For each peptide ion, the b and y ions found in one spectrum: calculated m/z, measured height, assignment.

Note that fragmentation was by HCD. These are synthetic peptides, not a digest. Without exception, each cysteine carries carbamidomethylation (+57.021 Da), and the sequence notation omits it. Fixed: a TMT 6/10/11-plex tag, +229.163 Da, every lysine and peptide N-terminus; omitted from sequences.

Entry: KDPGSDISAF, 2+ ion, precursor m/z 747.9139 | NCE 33
166.086[60] (y1+)
237.123[30] (y2+)
472.284[30] (b5++)
529.798[999] (b6++)
586.340[200] (b7++)
587.428[30] (b1+)
629.856[340] (b8++)
665.374[130] (b9++)
702.455[190] (b2+)
793.373[50] (y8+)
1058.588[50] (b6+)
1171.672[10] (b7+)

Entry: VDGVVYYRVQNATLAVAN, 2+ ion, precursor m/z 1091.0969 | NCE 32
133.061[40] (y1+)
204.098[80] (y2+)
303.166[20] (y3+)
329.239[160] (b1+)
374.203[20] (y4+)
444.266[509] (b2+)
501.287[60] (b3+)
600.355[150] (b4+)
699.424[130] (b5+)
704.893[30] (b10++)
761.914[40] (b11++)
797.433[60] (b12++)
847.957[210] (b13++)
862.487[60] (b6+)
904.499[410] (b14++)
940.017[999] (b15++)
989.552[739] (b16++)
1025.070[440] (b17++)
1156.643[10] (y11+)
1181.652[10] (b8+)
1280.720[10] (b9+)
1319.707[10] (y12+)
1408.779[10] (b10+)
1482.770[10] (y13+)
1581.838[10] (y14+)
1737.928[20] (y16+)

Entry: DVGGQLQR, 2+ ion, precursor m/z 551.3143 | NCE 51
175.119[839] (y1+)
303.178[90] (y2+)
345.197[999] (b1+)
416.262[330] (y3+)
444.266[360] (b2+)
501.287[569] (b3+)
544.320[20] (y4+)
558.308[729] (b4+)
601.342[30] (y5+)
658.363[559] (y6+)
686.367[390] (b5+)
757.432[340] (y7+)
799.451[20] (b6+)

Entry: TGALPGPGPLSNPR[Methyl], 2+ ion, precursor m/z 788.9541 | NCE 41
189.135[80] (y1+)
286.187[170] (y2+)
331.218[130] (b1+)
388.239[330] (b2+)
400.230[30] (y3+)
426.240[30] (y8++)
459.276[999] (b3+)
487.262[50] (y4+)
503.277[20] (y10++)
572.361[450] (b4+)
600.346[10] (y5+)
669.413[20] (b5+)
697.399[40] (y6+)
726.435[130] (b6+)
754.421[30] (y7+)
851.473[40] (y8+)
880.509[80] (b8+)
908.495[50] (y9+)
1005.548[270] (y10+)
1118.632[30] (y11+)
1189.669[10] (y12+)
1246.690[40] (y13+)

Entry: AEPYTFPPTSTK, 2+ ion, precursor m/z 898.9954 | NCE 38
301.207[410] (b1+)
376.276[250] (y1+)
430.250[999] (b2+)
477.323[110] (y2+)
527.303[90] (b3+)
564.355[150] (y3+)
665.403[60] (y4+)
684.374[10] (y10++)
690.366[150] (b4+)
762.456[240] (y5+)
791.414[260] (b5+)
859.509[929] (y6+)
938.482[150] (b6+)
1006.577[100] (y7+)
1035.535[10] (b7+)
1107.625[40] (y8+)
1270.688[10] (y9+)
1367.741[50] (y10+)

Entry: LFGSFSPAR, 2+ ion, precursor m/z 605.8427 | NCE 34
175.119[999] (y1+)
246.156[20] (y2+)
343.209[160] (y3+)
343.254[819] (b1+)
430.241[90] (y4+)
490.323[230] (b2+)
547.344[100] (b3+)
577.309[60] (y5+)
634.376[200] (b4+)
664.341[60] (y6+)
721.363[190] (y7+)
781.445[180] (b5+)
965.529[10] (b7+)
1036.567[130] (b8+)